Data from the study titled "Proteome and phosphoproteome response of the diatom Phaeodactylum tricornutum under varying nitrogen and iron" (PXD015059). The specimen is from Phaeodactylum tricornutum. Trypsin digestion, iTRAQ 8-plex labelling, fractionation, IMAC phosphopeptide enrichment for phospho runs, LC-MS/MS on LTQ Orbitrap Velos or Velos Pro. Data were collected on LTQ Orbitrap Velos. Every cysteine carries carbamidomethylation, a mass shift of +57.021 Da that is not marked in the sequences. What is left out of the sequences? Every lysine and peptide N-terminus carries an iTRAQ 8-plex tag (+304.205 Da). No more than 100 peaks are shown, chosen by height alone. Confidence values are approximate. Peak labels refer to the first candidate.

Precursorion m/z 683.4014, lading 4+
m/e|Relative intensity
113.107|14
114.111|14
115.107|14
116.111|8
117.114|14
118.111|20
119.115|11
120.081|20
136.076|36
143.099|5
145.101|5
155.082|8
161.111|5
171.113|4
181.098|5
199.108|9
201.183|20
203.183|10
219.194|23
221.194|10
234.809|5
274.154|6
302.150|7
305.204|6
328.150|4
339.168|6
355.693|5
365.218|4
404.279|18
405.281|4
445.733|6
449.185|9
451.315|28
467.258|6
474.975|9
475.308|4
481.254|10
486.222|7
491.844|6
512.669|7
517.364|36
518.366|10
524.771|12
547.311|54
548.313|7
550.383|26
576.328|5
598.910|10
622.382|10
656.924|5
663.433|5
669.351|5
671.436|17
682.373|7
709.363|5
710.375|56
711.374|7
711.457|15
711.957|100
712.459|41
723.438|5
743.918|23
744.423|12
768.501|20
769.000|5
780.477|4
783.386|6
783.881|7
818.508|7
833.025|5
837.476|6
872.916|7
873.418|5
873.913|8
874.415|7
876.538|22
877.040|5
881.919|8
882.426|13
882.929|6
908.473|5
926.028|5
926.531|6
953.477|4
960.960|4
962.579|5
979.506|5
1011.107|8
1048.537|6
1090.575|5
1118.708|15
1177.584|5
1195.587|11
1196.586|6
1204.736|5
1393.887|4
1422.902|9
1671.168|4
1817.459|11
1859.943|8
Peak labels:
| m/z | ion |
|---|---|
| 451.315 | y1+ |
| 550.383 | y2+ |
| 491.844 | y3++ |
| 598.910 | y5++ |
| 663.433 | y6++ |
| 1422.902 | y7+ |
| 711.957 | y7++ |
| 474.975 | y7+++ |
| 768.501 | y8++ |
| 512.669 | y8+++ |
| 833.025 | y9++ |
| 876.538 | y10++ |
| 962.579 | y12++ |
| 1011.107 | y13++ |
| 547.311 | b3+ |
| 710.375 | b4+ |
| 908.473 | b6+ |
| 979.506 | b7+ |
| 1195.587 | b9+ |
| 1048.537 | b8-H2O+ |
| 1177.584 | b9-H2O+ |
| 682.373 | a4+ |
| 171.113 | int. PT-CO |
| 181.098 | int. PT-H2O |
| 199.108 | int. PT |
| 328.150 | int. PET |
| 486.222 | int. PTASE |
| 136.076 | immonium Y |
| 113.107 | tag reporter |
| 114.111 | tag reporter |
| 115.107 | tag reporter |
| 116.111 | tag reporter |
| 117.114 | tag reporter |
| 118.111 | tag reporter |
| 119.115 | tag reporter |
| 475.308 | y7+++ isotope |
| 548.313 | b3+ isotope |
| 711.374 | b4+ isotope |
| 712.459 | y7++ isotope |
| 769.000 | y8++ isotope |
| 877.040 | y10++ isotope |
| 1196.586 | b9+ isotope |
Hits:
* GANYPTASELPETLKVK (secure, 99%)
Modifications: only the fixed ones
Calculated mass: 2729.5732 Da
Error: +1.2 ppm
Explained intensity: 56%
Bond coverage: 13 of 16
Residues the ladder does not order: G1-N3, T13-L14